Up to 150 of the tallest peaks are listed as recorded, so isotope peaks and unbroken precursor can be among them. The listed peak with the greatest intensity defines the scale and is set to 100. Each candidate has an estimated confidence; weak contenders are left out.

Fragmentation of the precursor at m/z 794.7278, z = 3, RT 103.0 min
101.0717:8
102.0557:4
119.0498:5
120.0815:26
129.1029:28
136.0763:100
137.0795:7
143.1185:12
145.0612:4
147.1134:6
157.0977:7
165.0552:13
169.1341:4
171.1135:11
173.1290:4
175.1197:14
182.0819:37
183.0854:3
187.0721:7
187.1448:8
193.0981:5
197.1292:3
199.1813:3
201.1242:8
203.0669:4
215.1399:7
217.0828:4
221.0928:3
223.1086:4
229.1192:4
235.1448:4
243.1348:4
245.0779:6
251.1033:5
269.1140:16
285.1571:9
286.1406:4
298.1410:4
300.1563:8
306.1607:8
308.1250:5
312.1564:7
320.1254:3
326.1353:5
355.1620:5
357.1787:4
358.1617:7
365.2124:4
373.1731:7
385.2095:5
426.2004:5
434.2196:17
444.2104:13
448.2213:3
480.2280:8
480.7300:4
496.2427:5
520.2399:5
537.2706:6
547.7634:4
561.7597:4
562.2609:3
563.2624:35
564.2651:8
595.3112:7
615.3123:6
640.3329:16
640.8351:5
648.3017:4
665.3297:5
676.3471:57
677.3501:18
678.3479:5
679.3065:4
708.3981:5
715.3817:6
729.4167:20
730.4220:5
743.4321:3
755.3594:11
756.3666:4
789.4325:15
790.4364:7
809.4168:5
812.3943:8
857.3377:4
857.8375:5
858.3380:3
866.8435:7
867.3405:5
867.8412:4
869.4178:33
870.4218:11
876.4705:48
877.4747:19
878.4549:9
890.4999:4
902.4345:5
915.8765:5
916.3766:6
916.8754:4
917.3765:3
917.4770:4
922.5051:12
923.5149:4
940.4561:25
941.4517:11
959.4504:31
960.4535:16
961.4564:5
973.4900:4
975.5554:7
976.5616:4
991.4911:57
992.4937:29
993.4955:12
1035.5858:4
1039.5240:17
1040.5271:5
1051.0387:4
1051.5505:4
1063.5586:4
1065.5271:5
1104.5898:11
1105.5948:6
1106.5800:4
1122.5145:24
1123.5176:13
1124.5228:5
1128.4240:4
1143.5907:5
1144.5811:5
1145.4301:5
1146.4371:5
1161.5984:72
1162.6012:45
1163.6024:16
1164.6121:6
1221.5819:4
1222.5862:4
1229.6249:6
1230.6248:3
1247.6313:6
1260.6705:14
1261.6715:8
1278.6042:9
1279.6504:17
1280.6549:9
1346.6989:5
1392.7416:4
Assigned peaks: Imm-Q 101.0717 | Imm-E 102.0557 | Imm-F 120.0815 | internal VG-CO 129.1029 | Imm-Y 136.0763 | Imm-Y M+1 137.0795 | internal GI-CO 143.1185 | internal VG 157.0977 | internal PV-CO 169.1341 | internal GI 171.1135 | internal SI-CO 173.1290 | y1 175.1197 | internal GY-CO 193.0981 | internal PV 197.1292 | internal SI 201.1242 | internal DS 203.0669 | internal LE-CO 215.1399 | a2 217.0828 | internal GY 221.0928 | internal ID 229.1192 | internal LE 243.1348 | b2 245.0779 | internal GID 286.1406 | y2 306.1607 | b6-NH3²⁺ 312.1564 | internal DFG 320.1254 | b3-H2O 355.1620 | b3 373.1731 | internal VGID 385.2095 | b4-H2O 426.2004 | y3 434.2196 | b4 444.2104 | b9²⁺ 480.2280 | b9²⁺ M+1 480.7300 | b10²⁺ 561.7597 | b10²⁺ M+1 562.2609 | y4 563.2624 | y4 M+1 564.2651 | b6 640.3329 | y5 676.3471 | y5 M+1 677.3501 | y5 M+2 678.3479 | internal PVDFGY 679.3065 | b7 755.3594 | b7 M+1 756.3666 | y6 789.4325 | y6 M+1 790.4364 | y7 876.4705 | y7 M+1 877.4747 | b8 902.4345 | b9 959.4504 | b9 M+1 960.4535 | b9 M+2 961.4564 | y8-H2O 973.4900 | y8 991.4911 | y8 M+1 992.4937 | y8 M+2 993.4955 | b10 1122.5145 | b10 M+1 1123.5176 | b10 M+2 1124.5228 | y10-H2O 1143.5907 | y10 1161.5984 | y10 M+1 1162.6012 | y10 M+2 1163.6024 | y10 M+3 1164.6121 | b11 1221.5819 | b11 M+1 1222.5862 | y11 1260.6705 | y11 M+1 1261.6715 | b12 1278.6042
Top candidate: N[Deamidated]EKAPVDFGYVGIDSILEQMR
P(correct): 99%
Mods: deamidation on N1
Monoisotopic mass: 2381.1573 Da
Order not shown by the fragments: N1-E2, P5-V6

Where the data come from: The sample was prepared from Homo sapiens. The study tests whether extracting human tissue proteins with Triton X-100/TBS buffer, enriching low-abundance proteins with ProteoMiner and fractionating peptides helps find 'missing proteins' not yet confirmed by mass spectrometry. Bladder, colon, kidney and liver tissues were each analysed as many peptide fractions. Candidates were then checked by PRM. Recorded for this sample: material: bladder tissue; method: LC-MS/MS, Q Exactive HF. Proteolysis was carried out with trypsin. These are HCD spectra.